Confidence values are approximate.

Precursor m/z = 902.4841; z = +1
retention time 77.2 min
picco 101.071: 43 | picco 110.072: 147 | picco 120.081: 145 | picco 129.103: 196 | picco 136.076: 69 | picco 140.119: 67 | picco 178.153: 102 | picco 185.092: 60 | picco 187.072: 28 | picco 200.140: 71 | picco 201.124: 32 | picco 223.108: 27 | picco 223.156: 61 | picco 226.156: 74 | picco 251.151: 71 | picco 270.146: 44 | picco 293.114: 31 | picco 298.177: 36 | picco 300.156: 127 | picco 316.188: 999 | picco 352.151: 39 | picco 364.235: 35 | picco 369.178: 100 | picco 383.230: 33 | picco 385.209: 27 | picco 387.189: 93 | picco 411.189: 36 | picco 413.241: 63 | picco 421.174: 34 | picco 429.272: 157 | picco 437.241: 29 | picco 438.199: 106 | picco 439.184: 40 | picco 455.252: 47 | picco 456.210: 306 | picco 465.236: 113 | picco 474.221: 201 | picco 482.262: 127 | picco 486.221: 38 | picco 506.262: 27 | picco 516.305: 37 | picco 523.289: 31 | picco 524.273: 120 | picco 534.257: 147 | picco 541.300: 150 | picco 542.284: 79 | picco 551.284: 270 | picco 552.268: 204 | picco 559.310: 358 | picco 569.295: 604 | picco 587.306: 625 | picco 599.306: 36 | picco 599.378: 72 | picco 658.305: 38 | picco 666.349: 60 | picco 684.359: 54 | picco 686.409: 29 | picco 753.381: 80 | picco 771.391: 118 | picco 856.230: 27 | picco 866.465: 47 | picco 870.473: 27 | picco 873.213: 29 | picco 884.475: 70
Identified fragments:
y3 +PSL	316.188
y4 +L	429.272
y5 +S	516.305
b2 +GE	187.072
b3 +L	300.156
b4 +S	387.189
b5 +S	474.221
b6 +L	587.306
b7 +P	684.359
b8 +S	771.391
y2-H2O	201.124
y3-H2O	298.177
b4-H2O	369.178
b5-H2O	456.210
b6-H2O	569.295
b7-H2O	666.349
b8-H2O	753.381
a6	559.310
p-H2O	884.475
internal PS	185.092
internal SSLP	385.209
Rank 1: GELSSLPSL
Certainty: very strong, 99%
Lower-ranked matches: -
Chemical formula: C39H67N9O15
Matched intensity: 56%
Backbone bonds with an ion: 7 of 8
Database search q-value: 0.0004
Taxon: Homo sapiens
Precursor neutral mass: 901.477 Da
Stretches of unproven order: G1-E2

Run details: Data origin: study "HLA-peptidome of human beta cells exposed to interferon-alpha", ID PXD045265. Sample origin: Homo sapiens. The sample: strain: ECN90 beta-cell line; material: pancreatic beta cells; treatment: interferon-alpha; fraction: even HPLC fractions pool. Enzyme field: none; sample not digested. Spectra from Q Exactive HF.